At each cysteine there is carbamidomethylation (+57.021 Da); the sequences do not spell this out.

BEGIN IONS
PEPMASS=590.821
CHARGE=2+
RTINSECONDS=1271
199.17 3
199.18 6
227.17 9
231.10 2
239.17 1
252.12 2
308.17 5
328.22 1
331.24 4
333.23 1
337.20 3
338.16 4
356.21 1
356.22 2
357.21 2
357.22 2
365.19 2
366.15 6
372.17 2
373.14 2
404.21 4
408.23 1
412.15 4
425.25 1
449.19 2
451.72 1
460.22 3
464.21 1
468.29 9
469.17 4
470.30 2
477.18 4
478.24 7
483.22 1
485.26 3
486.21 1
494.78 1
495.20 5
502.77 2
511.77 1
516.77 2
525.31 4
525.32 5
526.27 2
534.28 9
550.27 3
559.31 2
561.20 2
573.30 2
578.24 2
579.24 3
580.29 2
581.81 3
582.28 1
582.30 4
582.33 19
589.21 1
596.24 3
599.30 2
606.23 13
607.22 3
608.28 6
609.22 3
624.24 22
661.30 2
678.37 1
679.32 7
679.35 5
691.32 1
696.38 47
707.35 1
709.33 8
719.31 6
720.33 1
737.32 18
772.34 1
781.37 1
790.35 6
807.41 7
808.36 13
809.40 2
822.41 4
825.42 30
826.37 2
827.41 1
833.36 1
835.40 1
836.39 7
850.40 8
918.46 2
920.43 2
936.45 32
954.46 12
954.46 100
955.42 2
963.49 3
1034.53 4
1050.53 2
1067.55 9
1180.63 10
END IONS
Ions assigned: a2 199.18, b2 227.17, int(GHI) 308.17, a3 328.22, y3 331.24, b3 356.22, int(GGHI) 365.19, int(NGGH) 366.15, int(EEN) 373.14, y8-18^2 404.21, y4 468.29, b4 485.26, y5 525.32, y10^2 534.28, precursor-18^2 581.81, b5-17 582.28, precursor-17^2 582.30, y6 582.33, b5 599.30, y7-17 679.35, y7 696.38, y8-18 807.41, a8 822.41, y8 825.42, b8-17 833.36, b8 850.40, y9-18 936.45, y9 954.46, b9 963.49, b10 1034.53, y10-17 1050.53, y10 1067.55, precursor 1180.63
Candidates:
1. LIEENGGHIAK	high
Modifications: none
Calculated monoisotopic mass: 1179.6248 Da
Share of listed intensity explained: 60%
Bonds covered: 10 of 10
Source protein: Small ribosomal subunit protein bS6 (rpsF, B8GVN6)
Observed mass: 1179.627 Da
Order not fixed by the main ion series: none

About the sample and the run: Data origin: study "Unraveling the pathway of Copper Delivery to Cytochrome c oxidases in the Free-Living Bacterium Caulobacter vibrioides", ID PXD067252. The specimen is from Caulobacter vibrioides NA1000. Proteins were cut into peptides with trypsin. Instrument | timsTOF Pro.